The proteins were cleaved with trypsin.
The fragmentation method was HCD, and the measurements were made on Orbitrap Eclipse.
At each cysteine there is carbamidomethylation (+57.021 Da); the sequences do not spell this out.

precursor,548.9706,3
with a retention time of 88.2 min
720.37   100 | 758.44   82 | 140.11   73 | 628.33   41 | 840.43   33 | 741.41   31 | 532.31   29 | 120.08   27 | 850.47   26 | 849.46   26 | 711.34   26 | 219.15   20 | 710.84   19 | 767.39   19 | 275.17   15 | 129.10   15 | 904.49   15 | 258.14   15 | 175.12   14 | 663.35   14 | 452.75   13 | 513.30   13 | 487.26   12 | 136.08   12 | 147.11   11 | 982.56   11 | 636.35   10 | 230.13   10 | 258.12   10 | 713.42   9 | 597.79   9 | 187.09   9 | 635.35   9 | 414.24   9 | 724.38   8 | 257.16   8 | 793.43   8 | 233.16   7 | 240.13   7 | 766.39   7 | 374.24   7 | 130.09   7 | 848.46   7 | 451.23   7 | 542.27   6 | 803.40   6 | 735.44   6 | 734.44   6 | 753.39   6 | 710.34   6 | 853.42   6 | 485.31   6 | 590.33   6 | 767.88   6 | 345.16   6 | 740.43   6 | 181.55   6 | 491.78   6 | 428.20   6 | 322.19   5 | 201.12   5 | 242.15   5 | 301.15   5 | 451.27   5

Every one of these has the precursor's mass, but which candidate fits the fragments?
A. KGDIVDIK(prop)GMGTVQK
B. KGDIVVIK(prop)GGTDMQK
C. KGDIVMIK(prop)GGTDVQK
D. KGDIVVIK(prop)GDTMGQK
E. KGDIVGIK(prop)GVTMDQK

A = KGDIVDIK(prop)GMGTVQK.

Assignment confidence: 0.90
Fragment ions: 147.11 (y1); 275.17 (y2); 374.24 (y3); 532.31 (y5); 663.35 (y6); 720.37 (y7); 904.49 (y8); 452.75 (y8(2+)); 487.26 (y13(3+)); 301.15 (b3); 414.24 (b4); 513.30 (b5); 628.33 (b6); 741.41 (b7); 982.56 (b9); 491.78 (b9(2+)); 129.10 (y1-18); 130.09 (y1-17); 257.16 (y2-18); 258.14 (y2-17); 724.38 (b7-17); 485.31 (a5); 713.42 (a7)